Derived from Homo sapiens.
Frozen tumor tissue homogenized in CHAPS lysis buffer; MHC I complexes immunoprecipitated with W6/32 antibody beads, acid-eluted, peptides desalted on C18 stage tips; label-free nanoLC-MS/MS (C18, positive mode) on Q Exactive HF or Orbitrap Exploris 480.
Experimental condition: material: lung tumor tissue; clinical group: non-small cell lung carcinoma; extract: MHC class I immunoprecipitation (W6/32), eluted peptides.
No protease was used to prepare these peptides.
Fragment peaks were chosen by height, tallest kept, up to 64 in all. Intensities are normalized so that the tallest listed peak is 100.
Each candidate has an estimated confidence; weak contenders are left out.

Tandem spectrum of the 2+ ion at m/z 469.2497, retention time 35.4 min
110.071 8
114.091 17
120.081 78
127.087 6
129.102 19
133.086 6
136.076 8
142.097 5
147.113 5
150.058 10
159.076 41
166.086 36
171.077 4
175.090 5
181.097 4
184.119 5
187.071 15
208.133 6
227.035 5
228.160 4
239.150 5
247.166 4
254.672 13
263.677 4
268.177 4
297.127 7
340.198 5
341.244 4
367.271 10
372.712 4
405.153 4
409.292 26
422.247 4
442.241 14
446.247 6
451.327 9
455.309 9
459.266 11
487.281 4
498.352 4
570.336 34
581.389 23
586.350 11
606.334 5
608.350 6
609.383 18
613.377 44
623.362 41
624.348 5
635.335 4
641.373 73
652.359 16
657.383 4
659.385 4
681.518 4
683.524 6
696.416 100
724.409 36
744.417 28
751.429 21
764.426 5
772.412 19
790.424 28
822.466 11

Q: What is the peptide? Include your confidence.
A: {"DAVRKAMF": 0.99}

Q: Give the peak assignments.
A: 120.081: Imm-F, 159.076: a2, 166.086: y1, 187.071: b2, 297.127: y2, 442.241: b4, 455.309: int AVRK, 487.281: int RKAM, 570.336: b5, 613.377: a6, 623.362: b6-H2O, 624.348: b6-NH3, 635.335: y5-NH3, 641.373: b6, 652.359: y5, 744.417: a7, 751.429: y6, 772.412: b7, 822.466: y7

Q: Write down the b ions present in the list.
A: b2, b4, b5, b6 and b7.

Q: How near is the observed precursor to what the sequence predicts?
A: Calculated m/z 469.2498 implies an error of -0.3 ppm.

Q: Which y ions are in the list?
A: y1, y2, y5, y6 and y7.

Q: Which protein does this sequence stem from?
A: RNA-binding protein 5 (RBM5, P52756), residues 801 to 808.